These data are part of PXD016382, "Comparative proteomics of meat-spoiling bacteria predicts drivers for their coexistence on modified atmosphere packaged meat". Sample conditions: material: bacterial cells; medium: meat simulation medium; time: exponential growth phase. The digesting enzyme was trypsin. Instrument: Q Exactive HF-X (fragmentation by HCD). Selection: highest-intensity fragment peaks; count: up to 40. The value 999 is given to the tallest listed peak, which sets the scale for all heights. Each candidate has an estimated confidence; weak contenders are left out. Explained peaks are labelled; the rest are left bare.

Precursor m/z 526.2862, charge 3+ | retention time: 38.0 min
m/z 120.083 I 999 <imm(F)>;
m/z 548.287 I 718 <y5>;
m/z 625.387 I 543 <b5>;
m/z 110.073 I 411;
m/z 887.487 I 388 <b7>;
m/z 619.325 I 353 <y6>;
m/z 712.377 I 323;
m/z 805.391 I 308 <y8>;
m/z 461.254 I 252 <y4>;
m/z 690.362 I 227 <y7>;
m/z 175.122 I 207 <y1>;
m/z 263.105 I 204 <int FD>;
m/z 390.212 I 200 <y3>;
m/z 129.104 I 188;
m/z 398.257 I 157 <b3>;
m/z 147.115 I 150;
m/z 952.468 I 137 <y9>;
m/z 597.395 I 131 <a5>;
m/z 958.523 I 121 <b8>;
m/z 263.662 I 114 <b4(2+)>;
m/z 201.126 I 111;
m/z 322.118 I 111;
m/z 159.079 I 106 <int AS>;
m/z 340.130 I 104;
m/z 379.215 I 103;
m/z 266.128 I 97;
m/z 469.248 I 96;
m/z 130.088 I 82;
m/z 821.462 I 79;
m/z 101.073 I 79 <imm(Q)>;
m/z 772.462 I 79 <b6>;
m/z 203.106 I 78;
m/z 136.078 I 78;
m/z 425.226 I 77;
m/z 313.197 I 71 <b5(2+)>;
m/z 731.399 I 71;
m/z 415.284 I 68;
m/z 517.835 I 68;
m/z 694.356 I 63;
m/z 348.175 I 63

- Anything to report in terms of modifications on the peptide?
  None.

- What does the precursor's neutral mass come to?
  The m/z less the proton mass (1.00728), all multiplied by 3, is 1575.837 Da.

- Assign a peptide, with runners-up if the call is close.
  RLQQVFDAASATNR
How sure: confident

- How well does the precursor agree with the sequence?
  m/z (calc) = 526.2779; error = +15.8 ppm.

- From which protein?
  Ribonuclease J (rnjB, A0A1D2KR52, Brochothrix thermosphacta), residues 239 to 252.

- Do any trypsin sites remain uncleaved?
  Missed cleavage count: 1; located after R1.